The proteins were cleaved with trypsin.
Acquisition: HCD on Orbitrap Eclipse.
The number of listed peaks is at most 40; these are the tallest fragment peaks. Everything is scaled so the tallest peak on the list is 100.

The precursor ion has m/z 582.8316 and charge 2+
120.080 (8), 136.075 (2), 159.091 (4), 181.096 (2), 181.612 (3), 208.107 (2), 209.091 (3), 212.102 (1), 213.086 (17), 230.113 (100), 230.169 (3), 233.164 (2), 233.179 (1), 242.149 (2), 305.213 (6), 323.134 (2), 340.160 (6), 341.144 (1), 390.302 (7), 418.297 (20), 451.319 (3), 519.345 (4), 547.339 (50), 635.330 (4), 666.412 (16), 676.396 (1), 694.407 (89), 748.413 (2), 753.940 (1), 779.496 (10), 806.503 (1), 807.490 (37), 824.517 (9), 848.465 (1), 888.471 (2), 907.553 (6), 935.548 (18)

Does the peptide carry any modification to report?
Yes, report a TMTpro tag on the N-terminus.

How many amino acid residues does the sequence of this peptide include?
A total of 7 residues.

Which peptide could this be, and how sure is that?
(tmtpro)-LEFIQPN
Estimated confidence: probable, 95%
Could also be: none

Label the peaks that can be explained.
230.113  y2 +PN
418.297  b1 +(tmtpro)-L
547.339  b2 +E
694.407  b3 +F
807.490  b4 +I
935.548  b5 +Q
212.102  y2-H2O
213.086  y2-NH3
340.160  y3-H2O
341.144  y3-NH3
676.396  b3-H2O
390.302  a1
519.345  a2
666.412  a3
779.496  a4
907.553  a5
242.149  internal IQ
120.080  F immonium
305.213  intact tag

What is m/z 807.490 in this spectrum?
Peak at m/z 807.490, assigned b4: the first 4 residues (LEFI), charge 1+.